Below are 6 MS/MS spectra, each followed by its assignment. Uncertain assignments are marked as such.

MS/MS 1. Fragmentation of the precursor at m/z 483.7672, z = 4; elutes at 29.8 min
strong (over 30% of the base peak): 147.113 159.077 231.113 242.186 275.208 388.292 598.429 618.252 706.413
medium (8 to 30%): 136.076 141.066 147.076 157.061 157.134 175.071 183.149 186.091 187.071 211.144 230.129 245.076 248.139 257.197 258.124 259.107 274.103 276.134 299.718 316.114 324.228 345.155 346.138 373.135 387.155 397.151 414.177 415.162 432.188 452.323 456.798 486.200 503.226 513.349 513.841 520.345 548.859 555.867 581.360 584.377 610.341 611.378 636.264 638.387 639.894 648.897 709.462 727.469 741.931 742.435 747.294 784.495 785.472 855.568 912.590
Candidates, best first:
  QFSSADEAALK[+57.0215]EPIIKK, probability 65%
  QFSSADEAALKE[+57.0215]PIIKK, probability 10%
  something else, probability 25%
Localization is not certain.
What each peak is for the first candidate:
* 147.113 = y(1)
* 275.208 = y(2)
* 388.292 = y(3)
* 598.429 = y(5)
* 299.718 = y(5) 2+
* 727.469 = y(6)
* 912.590 = y(7)
* 456.798 = y(7) 2+
* 548.859 = y(9) 2+
* 584.377 = y(10) 2+
* 648.897 = y(11) 2+
* 706.413 = y(12) 2+
* 741.931 = y(13) 2+
* 276.134 = b(2)
* 636.264 = b(6)
* 257.197 = y(2)-H2O
* 709.462 = y(6)-H2O
* 639.894 = y(11)-H2O 2+
* 258.124 = b(2)-H2O
* 259.107 = b(2)-NH3
* 345.155 = b(3)-H2O
* 346.138 = b(3)-NH3
* 432.188 = b(4)-H2O
* 503.226 = b(5)-H2O
* 618.252 = b(6)-H2O
* 747.294 = b(7)-H2O
* 248.139 = a(2)
* 141.066 = internal SA-H2O
* 147.076 = internal SS-CO
* 157.061 = internal SS-H2O
* 159.077 = internal SA
* 175.071 = internal SS
* 183.149 = internal PI-CO
* 187.071 = internal AD
* 211.144 = internal PI
* 242.186 = internal IK
* 245.076 = internal DE
* 274.103 = internal SAD
* 316.114 = internal ADE
* 324.228 = internal PII
* 387.155 = internal ADEA
* 452.323 = internal PIIK
* 742.435 = y(13) 2+ iso1

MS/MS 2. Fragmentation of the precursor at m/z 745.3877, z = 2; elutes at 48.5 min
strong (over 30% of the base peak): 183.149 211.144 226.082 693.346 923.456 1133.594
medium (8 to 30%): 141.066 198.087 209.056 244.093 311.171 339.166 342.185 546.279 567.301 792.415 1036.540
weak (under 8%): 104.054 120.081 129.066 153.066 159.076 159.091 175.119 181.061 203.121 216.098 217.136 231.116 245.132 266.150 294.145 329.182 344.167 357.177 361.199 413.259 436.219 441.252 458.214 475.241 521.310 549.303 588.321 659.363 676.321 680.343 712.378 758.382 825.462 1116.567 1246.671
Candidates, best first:
  E[+57.0215]GLPLMVFANWR, probability 60%
  [+57.0215]-EGLPLMVFANWR, probability 5%
  something else, probability 35%
Localization is not certain.
What each peak is for the first candidate:
* 175.119 = y(1)
* 361.199 = y(2)
* 475.241 = y(3)
* 546.279 = y(4)
* 693.346 = y(5)
* 792.415 = y(6)
* 923.456 = y(7)
* 1036.540 = y(8)
* 1133.594 = y(9)
* 567.301 = y(9) 2+
* 1246.671 = y(10)
* 244.093 = b(2)
* 357.177 = b(3)
* 458.214 = y(3)-NH3
* 676.321 = y(5)-NH3
* 1116.567 = y(9)-NH3
* 226.082 = b(2)-H2O
* 339.166 = b(3)-H2O
* 436.219 = b(4)-H2O
* 549.303 = b(5)-H2O
* 680.343 = b(6)-H2O
* 159.076 = a(1)
* 216.098 = a(2)
* 329.182 = a(3)
* 183.149 = internal LP-CO
* 203.121 = internal MV-CO
* 211.144 = internal LP
* 217.136 = internal LM-CO
* 231.116 = internal MV
* 245.132 = internal LM
* 342.185 = internal PLM
* 441.252 = internal PLMV
* 588.321 = internal PLMVF
* 659.363 = internal PLMVFA
* 104.054 = Imm-M
* 120.081 = Imm-F
* 159.091 = Imm-W

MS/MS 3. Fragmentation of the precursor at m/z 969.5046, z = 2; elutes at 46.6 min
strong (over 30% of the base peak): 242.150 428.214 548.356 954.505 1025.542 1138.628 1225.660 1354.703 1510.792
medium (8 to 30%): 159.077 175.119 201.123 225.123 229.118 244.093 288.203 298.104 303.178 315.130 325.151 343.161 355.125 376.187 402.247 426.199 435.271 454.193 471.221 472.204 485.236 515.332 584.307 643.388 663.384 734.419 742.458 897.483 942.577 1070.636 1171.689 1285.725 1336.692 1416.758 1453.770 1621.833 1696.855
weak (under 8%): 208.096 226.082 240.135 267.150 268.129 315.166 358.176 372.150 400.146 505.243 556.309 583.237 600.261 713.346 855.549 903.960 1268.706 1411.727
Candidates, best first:
  IQE[+57.0215]GVESLAGYADIFLR, probability 75%
  something else, probability 25%
What each peak is:
* 175.119 = y(1)
* 288.203 = y(2)
* 435.271 = y(3)
* 548.356 = y(4)
* 663.384 = y(5)
* 734.419 = y(6)
* 897.483 = y(7)
* 954.505 = y(8)
* 1025.542 = y(9)
* 1138.628 = y(10)
* 1225.660 = y(11)
* 1354.703 = y(12)
* 1453.770 = y(13)
* 1510.792 = y(14)
* 1696.855 = y(15)
* 242.150 = b(2)
* 428.214 = b(3)
* 485.236 = b(4)
* 584.307 = b(5)
* 713.346 = b(6)
* 1336.692 = y(12)-H2O
* 903.960 = y(16)-H2O 2+
* 225.123 = b(2)-NH3
* 556.309 = a(5)
* 201.123 = internal SL
* 226.082 = internal E[+57.0215]G-H2O
* 229.118 = internal VE
* 244.093 = internal E[+57.0215]G
* 315.130 = internal QE[+57.0215]
* 325.151 = internal E[+57.0215]GV-H2O
* 343.161 = internal E[+57.0215]GV
* 372.150 = internal QE[+57.0215]G
* 376.187 = internal DIF
* 471.221 = internal QE[+57.0215]GV
* 472.204 = internal E[+57.0215]GVE

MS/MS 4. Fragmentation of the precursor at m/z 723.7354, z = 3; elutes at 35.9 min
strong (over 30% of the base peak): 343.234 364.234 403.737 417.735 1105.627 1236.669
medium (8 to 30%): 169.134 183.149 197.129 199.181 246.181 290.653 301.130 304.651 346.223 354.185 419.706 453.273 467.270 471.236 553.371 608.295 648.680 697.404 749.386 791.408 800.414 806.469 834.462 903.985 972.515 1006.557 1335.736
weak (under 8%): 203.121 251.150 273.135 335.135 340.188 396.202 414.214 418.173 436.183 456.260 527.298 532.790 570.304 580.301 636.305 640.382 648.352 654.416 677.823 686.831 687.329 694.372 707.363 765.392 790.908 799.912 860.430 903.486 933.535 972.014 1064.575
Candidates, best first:
  LLHYLGHVMVN[-17.0265]GPTTPIPVK, probability 70%
  something else, probability 30%
What each peak is:
* 246.181 = y(2)
* 343.234 = y(3)
* 553.371 = y(5)
* 654.416 = y(6)
* 1006.557 = y(10)
* 1105.627 = y(11)
* 1236.669 = y(12)
* 1335.736 = y(13)
* 903.486 = y(17) 2+
* 972.014 = y(18) 2+
* 364.234 = b(3)
* 527.298 = b(4)
* 640.382 = b(5)
* 697.404 = b(6)
* 834.462 = b(7)
* 417.735 = b(7) 2+
* 933.535 = b(8)
* 467.270 = b(8) 2+
* 1064.575 = b(9)
* 532.790 = b(9) 2+
* 346.223 = b(3)-H2O
* 749.386 = b(14)-H2O 2+
* 799.912 = b(15)-H2O 2+
* 199.181 = a(2)
* 806.469 = a(7)
* 169.134 = internal PV-CO
* 197.129 = internal PV
* 251.150 = internal LH
* 273.135 = internal HY-CO
* 301.130 = internal HY
* 414.214 = internal LHY
* 471.236 = internal HYLG
* 800.414 = b(15)-H2O 2+ iso1
* 903.985 = y(17) 2+ iso1
* 972.515 = y(18) 2+ iso1

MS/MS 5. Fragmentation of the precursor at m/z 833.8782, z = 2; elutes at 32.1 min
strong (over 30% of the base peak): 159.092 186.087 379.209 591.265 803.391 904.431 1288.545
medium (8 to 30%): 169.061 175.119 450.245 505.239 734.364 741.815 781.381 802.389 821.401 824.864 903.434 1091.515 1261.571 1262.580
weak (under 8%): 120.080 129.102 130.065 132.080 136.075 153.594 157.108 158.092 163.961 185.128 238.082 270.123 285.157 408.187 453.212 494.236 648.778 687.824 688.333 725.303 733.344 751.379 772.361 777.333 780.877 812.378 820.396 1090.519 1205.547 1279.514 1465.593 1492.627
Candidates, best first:
  IAWDD[+57.0215]EETRDGFR, probability 65%
  something else, probability 35%
What each peak is:
* 175.119 = y(1)
* 379.209 = y(3)
* 494.236 = y(4)
* 751.379 = y(6)
* 505.239 = y(8) 2+
* 591.265 = y(9) 2+
* 648.778 = y(10) 2+
* 741.815 = y(11) 2+
* 777.333 = y(12) 2+
* 185.128 = b(2)
* 1288.545 = b(10)
* 1492.627 = b(12)
* 157.108 = y(1)-H2O
* 158.092 = y(1)-NH3
* 734.364 = y(6)-NH3
* 1279.514 = y(10)-NH3
* 1465.593 = y(11)-NH3
* 824.864 = precursor-H2O 2+
* 120.080 = Imm-F
* 159.092 = Imm-W

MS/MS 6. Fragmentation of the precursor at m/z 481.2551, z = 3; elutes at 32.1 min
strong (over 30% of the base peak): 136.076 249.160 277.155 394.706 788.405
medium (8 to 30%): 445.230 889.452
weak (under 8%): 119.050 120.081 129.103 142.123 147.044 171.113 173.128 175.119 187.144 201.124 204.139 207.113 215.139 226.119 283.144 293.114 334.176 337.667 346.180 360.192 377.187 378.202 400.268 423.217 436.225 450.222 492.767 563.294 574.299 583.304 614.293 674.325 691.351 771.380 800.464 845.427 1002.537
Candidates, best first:
  YLYLTPQD[-18.0106]YKR, probability 85%
  something else, probability 15%
Calculated monoisotopic mass: 1440.7402 Da; Precursor mass error: +2.3 ppm; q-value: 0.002; Organism: Homo sapiens
What each peak is:
* 175.119 = y(1)
* 563.294 = y(4)
* 691.351 = y(5)
* 346.180 = y(5) 2+
* 788.405 = y(6)
* 394.706 = y(6) 2+
* 889.452 = y(7)
* 445.230 = y(7) 2+
* 1002.537 = y(8)
* 583.304 = y(9) 2+
* 277.155 = b(2)
* 674.325 = y(5)-NH3
* 337.667 = y(5)-NH3 2+
* 771.380 = y(6)-NH3
* 436.225 = y(7)-H2O 2+
* 492.767 = y(8)-H2O 2+
* 574.299 = y(9)-H2O 2+
* 249.160 = a(2)
* 187.144 = internal LT-CO
* 215.139 = internal LT
* 226.119 = internal PQ
* 360.192 = internal YLT-H2O
* 378.202 = internal YLT
* 614.293 = internal PQD[-18.0106]YK
* 136.076 = Imm-Y

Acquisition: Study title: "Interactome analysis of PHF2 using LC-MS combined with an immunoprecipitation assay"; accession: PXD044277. The sample under study is from Homo sapiens. The study seeks proteins that interact with the histone demethylase PHF2 in liver cancer cells. HepG2 cells expressing Flag/SBP-tagged PHF2 were lysed, and PHF2 complexes were pulled down with either anti-Flag or streptavidin affinity beads, then identified by LC-MS/MS. Sample conditions: strain: HepG2; material: cells; genotype: overexpression of Flag/SBP-tagged PHF2; extract: streptavidin affinity pull-down; treatment: bait: Flag/SBP-PHF2. Digested with trypsin. The peptide ions were fragmented by HCD; the mass spectrometer was Q Exactive.